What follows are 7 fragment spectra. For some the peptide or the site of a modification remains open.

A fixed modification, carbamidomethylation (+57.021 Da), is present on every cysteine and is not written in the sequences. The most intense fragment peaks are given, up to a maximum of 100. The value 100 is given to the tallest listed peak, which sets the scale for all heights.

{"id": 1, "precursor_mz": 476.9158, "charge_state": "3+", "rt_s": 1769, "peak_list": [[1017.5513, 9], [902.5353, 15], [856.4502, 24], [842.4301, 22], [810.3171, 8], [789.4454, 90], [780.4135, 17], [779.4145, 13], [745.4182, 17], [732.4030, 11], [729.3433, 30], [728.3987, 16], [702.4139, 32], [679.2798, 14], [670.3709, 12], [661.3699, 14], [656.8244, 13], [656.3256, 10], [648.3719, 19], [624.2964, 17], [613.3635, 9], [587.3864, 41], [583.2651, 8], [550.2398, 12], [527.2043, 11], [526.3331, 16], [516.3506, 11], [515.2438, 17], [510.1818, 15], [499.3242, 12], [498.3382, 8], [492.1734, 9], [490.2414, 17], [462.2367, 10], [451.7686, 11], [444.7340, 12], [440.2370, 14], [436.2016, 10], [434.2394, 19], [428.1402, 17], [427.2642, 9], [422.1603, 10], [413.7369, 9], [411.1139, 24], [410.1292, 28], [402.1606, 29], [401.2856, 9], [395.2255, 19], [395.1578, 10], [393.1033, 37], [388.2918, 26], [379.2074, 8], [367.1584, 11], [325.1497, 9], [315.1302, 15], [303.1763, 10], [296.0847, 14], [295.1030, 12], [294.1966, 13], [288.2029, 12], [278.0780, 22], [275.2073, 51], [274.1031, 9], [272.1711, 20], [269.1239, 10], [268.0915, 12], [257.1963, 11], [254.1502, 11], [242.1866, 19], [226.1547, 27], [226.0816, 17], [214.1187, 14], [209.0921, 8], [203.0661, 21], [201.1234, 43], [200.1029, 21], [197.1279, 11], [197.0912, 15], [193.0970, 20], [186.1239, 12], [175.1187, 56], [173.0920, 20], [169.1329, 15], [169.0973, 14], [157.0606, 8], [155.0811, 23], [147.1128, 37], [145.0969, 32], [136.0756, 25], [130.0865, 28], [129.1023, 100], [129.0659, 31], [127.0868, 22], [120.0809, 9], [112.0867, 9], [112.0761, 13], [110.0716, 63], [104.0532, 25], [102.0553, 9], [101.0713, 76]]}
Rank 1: VNQ(-nh3)SDISDAQIKK [toss-up]; alternatively VN(-nh3)QSDISDAQIKK [long shot]
Measured neutral mass: 1427.726 Da
Ions assigned (best match):
101.0713 immonium Q
129.1023 y1-H2O
130.0865 y1-NH3
147.1128 y1
186.1239 a2
197.0912 b2-NH3
214.1187 b2
257.1963 y2-H2O
274.1031 int. SDA
275.2073 y2
294.1966 y5^2
315.1302 int. DAQ
325.1497 b3
388.2918 y3
395.1578 b4-NH3
395.2255 y7^2
402.1606 int. SDAQ
428.1402 int. NQ(-nh3)SD
451.7686 y8^2
498.3382 y4-H2O
499.3242 y4-NH3
510.1818 b5-NH3
516.3506 y4
527.2043 b5
587.3864 y5
656.3256 y12-H2O^2
656.8244 y12-NH3^2
702.4139 y6
789.4454 y7
902.5353 y8
1017.5513 y9

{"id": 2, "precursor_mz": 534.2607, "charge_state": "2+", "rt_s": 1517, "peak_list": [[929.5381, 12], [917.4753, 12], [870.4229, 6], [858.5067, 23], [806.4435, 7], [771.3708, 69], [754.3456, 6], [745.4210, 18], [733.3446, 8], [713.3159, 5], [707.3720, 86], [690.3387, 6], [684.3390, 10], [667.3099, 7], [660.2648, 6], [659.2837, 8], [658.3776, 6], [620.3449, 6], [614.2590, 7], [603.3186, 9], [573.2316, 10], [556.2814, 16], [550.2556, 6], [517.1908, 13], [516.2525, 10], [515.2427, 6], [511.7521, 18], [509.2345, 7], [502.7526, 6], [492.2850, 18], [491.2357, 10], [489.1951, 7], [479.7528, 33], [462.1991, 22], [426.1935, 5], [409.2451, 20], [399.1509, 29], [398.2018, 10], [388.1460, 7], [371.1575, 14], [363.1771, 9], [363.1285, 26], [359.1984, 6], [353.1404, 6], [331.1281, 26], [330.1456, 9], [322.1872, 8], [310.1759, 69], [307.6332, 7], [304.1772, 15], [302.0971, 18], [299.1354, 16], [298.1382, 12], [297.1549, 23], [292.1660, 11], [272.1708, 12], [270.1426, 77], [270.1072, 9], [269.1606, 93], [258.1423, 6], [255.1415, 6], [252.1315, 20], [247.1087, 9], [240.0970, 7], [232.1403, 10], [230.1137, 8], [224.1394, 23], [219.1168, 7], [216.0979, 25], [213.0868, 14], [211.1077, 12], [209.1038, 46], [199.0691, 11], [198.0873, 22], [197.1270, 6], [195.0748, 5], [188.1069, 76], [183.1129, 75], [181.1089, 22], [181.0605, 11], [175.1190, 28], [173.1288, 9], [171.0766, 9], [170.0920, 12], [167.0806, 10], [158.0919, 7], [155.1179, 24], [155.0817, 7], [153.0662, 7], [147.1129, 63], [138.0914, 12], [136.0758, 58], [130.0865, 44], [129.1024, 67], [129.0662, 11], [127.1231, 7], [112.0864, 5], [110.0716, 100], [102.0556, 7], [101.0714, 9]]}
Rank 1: NT(-h2o)VSQM(ox)VYK [toss-up]
Measured neutral mass: 1066.507 Da
Ions assigned:
101.0714 immonium Q
129.1024 y1-H2O
130.0865 y1-NH3
136.0758 immonium Y
147.1129 y1
170.0920 a2
181.0605 b2-NH3
198.0873 b2
269.1606 a3
270.1426 int. T(-h2o)VS
292.1660 y2-H2O
297.1549 b3
310.1759 y2
398.2018 int. T(-h2o)VSQ
409.2451 y3
462.1991 int. VSQM(ox)
492.2850 y4-CH4SO
556.2814 y4
620.3449 y5-CH4SO
659.2837 b6
667.3099 y5-NH3
684.3390 y5
707.3720 y6-CH4SO
754.3456 y6-NH3
771.3708 y6
806.4435 y7-CH4SO

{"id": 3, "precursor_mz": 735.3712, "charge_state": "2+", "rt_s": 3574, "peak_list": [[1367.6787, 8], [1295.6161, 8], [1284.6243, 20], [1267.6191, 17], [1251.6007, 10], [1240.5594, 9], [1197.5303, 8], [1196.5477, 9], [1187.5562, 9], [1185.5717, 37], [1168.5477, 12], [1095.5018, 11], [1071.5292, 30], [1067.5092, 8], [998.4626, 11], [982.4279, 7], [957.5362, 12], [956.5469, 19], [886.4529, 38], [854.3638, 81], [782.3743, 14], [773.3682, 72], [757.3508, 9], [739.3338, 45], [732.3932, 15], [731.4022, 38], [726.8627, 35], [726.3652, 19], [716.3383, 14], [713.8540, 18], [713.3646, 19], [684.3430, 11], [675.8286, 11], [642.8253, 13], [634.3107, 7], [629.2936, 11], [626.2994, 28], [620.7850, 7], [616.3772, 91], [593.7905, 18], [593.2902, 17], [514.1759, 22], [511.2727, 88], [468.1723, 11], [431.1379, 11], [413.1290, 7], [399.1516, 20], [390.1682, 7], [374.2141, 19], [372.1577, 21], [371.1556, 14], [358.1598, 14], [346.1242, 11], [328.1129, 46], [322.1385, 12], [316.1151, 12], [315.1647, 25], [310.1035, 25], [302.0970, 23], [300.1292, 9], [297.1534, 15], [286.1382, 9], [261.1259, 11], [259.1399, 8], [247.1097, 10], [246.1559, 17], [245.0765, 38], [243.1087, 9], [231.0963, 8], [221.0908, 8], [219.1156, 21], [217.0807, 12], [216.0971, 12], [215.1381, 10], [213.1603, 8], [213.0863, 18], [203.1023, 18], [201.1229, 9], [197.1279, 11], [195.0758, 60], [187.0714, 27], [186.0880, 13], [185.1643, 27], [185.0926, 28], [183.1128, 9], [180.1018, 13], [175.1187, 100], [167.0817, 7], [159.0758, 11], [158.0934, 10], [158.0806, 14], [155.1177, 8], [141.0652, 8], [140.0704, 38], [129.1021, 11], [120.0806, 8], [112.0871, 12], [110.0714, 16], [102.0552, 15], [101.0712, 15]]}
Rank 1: VLNQFDDAGIVTR with a sodium ion in place of a proton (+21.982 Da); the site is not settled [very likely]
Measured neutral mass: 1468.728 Da
Ions assigned:
101.0712 immonium Q
112.0871 immonium R-NH3
120.0806 immonium F
158.0934 y1-NH3
175.1187 y1
185.1643 a2
213.1603 b2
259.1399 y2-NH3
616.3772 y6
620.7850 y11-NH3^2
629.2936 y11^2
726.3652 precursor-H2O^2
726.8627 precursor-NH3^2
731.4022 y7
739.3338 b6
854.3638 b7
982.4279 b9
998.4626 y9-NH3
1067.5092 a10
1095.5018 b10
1240.5594 y11-NH3
1267.6191 a12
1295.6161 b12

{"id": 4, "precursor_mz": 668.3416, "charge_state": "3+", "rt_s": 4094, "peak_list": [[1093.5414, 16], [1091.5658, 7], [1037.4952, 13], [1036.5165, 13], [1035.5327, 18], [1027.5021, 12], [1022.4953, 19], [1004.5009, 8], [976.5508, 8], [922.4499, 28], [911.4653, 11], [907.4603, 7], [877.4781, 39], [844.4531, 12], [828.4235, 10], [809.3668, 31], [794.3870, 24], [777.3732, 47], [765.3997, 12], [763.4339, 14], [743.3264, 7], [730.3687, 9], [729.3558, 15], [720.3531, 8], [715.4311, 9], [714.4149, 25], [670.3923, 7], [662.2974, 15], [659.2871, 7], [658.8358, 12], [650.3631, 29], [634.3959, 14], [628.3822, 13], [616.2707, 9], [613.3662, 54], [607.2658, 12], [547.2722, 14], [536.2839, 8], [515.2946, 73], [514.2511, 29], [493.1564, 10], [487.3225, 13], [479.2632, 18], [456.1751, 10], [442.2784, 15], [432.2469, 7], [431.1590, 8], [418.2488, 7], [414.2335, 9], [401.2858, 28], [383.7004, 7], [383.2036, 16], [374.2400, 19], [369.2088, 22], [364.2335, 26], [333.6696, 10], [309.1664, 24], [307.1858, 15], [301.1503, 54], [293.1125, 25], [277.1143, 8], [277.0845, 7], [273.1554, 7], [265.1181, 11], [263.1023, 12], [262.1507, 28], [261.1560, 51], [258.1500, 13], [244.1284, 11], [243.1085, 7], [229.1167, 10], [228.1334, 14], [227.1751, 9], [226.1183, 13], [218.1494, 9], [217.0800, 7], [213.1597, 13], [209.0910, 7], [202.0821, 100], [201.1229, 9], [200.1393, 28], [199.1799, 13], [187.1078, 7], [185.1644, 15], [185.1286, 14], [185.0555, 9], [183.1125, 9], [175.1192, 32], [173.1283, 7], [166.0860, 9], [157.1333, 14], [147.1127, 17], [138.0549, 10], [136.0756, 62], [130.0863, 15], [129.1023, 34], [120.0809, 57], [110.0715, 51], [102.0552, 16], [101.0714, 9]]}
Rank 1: IIHPM(ox)GEIDAM(ox)EFLINK [likely]
Measured neutral mass: 2002.003 Da
Ions assigned:
102.0552 immonium E
110.0715 immonium H
120.0809 immonium F
129.1023 y1-H2O
130.0863 y1-NH3
147.1127 y1
199.1799 a2
227.1751 b2
244.1284 y2-NH3
261.1560 y2
364.2335 b3
374.2400 y3
431.1590 int. PM(ox)GE
487.3225 y4
547.2722 b10^2
634.3959 y5
763.4339 y6
794.3870 b7
1022.4953 b9
1093.5414 b10

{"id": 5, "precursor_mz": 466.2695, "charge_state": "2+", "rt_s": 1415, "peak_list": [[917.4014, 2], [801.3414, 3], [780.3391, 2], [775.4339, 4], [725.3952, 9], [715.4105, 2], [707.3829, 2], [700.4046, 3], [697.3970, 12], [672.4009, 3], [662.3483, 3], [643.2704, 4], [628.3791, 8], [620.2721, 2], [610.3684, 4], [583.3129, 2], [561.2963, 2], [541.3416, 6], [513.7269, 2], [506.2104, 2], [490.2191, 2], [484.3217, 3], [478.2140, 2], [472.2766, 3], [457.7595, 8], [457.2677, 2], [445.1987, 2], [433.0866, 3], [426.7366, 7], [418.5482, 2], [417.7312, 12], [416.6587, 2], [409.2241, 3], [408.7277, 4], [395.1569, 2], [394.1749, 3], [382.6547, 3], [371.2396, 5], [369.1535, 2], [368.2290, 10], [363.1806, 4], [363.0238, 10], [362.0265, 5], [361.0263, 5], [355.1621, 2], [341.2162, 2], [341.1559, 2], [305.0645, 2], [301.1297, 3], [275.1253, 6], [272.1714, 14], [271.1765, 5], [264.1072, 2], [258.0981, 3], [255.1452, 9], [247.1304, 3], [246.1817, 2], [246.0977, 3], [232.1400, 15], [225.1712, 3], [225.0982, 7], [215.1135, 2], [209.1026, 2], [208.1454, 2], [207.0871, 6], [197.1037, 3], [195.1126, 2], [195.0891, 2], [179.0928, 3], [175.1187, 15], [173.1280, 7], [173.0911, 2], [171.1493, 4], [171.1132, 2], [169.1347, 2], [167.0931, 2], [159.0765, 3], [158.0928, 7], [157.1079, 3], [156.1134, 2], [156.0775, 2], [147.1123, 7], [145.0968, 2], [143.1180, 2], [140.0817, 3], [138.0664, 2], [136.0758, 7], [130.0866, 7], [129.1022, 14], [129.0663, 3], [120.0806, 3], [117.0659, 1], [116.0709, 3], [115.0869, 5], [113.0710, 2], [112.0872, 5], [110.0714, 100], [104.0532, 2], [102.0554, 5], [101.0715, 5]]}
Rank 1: RLTISEGR [very likely]
Molecular formula: C38H70N14O13 | Cleavages seen: 6 of 7 | Measured neutral mass: 930.524 Da | Cleavage: one end was not made by the enzyme | Order not shown by the fragments: S5-E6
Ions assigned:
102.0554 immonium E
112.0872 immonium R-NH3
157.1079 y1-H2O
158.0928 y1-NH3
175.1187 y1
215.1135 y2-NH3
232.1400 y2
371.2396 b3
457.2677 precursor-H2O^2
457.7595 precursor-NH3^2
484.3217 b4
561.2963 y5
662.3483 y6
672.4009 a6
700.4046 b6
775.4339 y7

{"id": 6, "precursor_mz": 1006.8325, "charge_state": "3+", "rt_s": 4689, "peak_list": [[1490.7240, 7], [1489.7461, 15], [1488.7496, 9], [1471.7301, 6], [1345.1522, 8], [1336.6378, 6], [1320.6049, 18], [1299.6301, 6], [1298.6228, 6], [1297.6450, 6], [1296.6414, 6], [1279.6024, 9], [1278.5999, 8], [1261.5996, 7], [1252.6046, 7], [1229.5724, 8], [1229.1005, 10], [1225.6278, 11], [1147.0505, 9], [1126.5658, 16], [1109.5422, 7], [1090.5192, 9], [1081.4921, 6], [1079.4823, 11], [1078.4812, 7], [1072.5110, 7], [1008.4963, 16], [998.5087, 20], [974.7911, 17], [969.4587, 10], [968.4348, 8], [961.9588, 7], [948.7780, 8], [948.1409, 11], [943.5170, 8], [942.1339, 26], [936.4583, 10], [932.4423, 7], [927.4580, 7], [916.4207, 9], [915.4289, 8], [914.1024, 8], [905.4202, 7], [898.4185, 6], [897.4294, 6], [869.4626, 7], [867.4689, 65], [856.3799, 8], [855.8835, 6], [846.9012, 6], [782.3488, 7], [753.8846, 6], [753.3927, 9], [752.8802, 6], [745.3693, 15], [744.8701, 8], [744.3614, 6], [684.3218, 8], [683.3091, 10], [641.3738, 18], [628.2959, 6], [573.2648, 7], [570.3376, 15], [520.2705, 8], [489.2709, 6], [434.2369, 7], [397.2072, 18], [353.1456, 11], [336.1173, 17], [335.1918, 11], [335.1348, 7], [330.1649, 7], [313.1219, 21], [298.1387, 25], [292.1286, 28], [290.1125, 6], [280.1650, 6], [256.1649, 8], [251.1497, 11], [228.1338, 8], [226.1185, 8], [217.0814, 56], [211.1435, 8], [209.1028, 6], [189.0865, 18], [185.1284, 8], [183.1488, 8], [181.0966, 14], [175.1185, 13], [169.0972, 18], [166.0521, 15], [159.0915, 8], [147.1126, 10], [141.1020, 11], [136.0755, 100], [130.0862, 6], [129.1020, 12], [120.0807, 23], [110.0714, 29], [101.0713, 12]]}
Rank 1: no peptide assigned
Measured neutral mass: 3017.476 Da

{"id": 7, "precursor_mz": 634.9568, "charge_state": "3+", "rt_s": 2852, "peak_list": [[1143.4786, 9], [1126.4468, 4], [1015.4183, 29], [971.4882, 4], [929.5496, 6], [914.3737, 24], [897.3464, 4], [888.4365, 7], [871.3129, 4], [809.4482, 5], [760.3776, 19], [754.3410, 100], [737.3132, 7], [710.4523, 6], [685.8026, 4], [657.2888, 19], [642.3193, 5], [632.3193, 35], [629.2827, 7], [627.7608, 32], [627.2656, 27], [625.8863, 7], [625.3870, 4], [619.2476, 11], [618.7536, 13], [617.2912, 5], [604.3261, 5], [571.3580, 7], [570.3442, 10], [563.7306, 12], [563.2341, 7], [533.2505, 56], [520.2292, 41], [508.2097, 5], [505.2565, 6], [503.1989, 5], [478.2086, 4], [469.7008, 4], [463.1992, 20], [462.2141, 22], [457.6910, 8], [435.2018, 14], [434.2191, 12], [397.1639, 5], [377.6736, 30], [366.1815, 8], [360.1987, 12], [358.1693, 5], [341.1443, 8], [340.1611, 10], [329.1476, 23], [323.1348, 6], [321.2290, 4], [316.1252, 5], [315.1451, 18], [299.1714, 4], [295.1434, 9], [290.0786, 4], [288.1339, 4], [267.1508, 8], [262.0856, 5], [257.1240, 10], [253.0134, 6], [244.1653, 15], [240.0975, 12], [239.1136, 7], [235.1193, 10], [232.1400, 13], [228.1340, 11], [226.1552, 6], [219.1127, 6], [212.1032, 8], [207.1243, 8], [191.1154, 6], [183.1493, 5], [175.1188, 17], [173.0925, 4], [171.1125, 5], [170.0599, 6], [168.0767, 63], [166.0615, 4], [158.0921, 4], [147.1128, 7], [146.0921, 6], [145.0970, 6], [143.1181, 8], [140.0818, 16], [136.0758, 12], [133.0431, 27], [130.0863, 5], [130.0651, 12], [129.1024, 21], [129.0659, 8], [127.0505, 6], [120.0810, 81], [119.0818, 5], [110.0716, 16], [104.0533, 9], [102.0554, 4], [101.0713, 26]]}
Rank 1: no peptide assigned
Measured neutral mass: 1901.849 Da

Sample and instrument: The protease here was trypsin. Tandem mass spectra were obtained on Q Exactive HF by means of HCD fragmentation.